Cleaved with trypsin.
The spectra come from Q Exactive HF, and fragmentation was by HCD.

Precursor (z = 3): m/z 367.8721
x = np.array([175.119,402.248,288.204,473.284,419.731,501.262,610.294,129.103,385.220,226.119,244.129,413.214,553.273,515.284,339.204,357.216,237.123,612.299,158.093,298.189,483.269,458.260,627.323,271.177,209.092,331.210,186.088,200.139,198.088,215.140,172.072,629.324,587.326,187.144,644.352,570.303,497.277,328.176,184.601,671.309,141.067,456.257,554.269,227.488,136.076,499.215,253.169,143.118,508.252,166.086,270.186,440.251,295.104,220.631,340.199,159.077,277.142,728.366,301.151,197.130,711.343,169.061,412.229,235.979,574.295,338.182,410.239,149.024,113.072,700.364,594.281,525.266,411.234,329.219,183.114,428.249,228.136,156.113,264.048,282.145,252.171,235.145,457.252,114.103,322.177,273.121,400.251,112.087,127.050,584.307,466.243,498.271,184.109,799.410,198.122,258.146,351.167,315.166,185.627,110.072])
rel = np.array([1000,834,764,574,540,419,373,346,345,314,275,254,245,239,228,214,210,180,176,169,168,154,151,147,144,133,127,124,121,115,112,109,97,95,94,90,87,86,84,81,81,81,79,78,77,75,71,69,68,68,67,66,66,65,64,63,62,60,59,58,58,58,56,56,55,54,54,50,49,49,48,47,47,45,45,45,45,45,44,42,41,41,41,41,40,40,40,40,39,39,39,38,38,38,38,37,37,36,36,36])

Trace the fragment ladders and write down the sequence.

The precursor ion (m/z 367.8721, charge 3+) has a neutral mass of 1100.594 Da.

Series: y; read from: C-terminus; start: water plus a proton (19.018):
y1 175.119: +156.101 = R
y2 288.204: +113.085 = L/I
y3 402.248: +114.044 = N
y4 473.284: +71.036 = A
y5 587.326: +114.042 = N
y6 644.352: +57.026 = G
The gap from the last y ion to the whole peptide (MH+) is 457.25, which corresponds to a gap that this step does not resolve

b ladder from the N-terminus, baseline proton = 1.007:
b2 244.129: +243.122 = a gap that may be D + K, or R + S (this step gives no order)
b3 357.216: +113.087 = L/I
b4 458.260: +101.044 = T
b5 515.284: +57.024 = G
b6 629.324: +114.040 = N
b7 700.364: +71.040 = A
From the final b ion to the whole peptide (MH+ minus water): 383.23 = a gap that this step does not resolve

Partial sequence: {243.122}LTGNANLR. Each L may be isoleucine.

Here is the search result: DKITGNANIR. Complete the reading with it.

243.122: DK, 243.122 by calculation
Whole peptide: calculated 1100.594 Da, measured 1100.594.

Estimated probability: 99%
Marked peaks: {"175.119": "y1", "288.204": "y2", "402.248": "y3", "473.284": "y4", "587.326": "y5", "644.352": "y6", "244.129": "b2", "357.216": "b3", "458.260": "b4", "515.284": "b5", "258.146": "b5^2", "629.324": "b6", "315.166": "b6^2", "700.364": "b7", "158.093": "y1-NH3", "271.177": "y2-NH3", "385.220": "y3-NH3", "456.257": "y4-NH3", "570.303": "y5-NH3", "627.323": "y6-NH3", "728.366": "y7-NH3", "226.119": "b2-H2O", "339.204": "b3-H2O", "440.251": "b4-H2O", "220.631": "b4-H2O^2", "497.277": "b5-H2O", "612.299": "b6-NH3", "329.219": "a3", "141.067": "int TG-H2O", "159.077": "int TG", "172.072": "int GN", "186.088": "int NA", "187.144": "int IT-CO", "197.130": "int IT-H2O", "200.139": "int NI-CO", "215.140": "int IT", "228.136": "int NI", "273.121": "int TGN", "413.214": "int NANI", "112.087": "Imm-R-NH3"}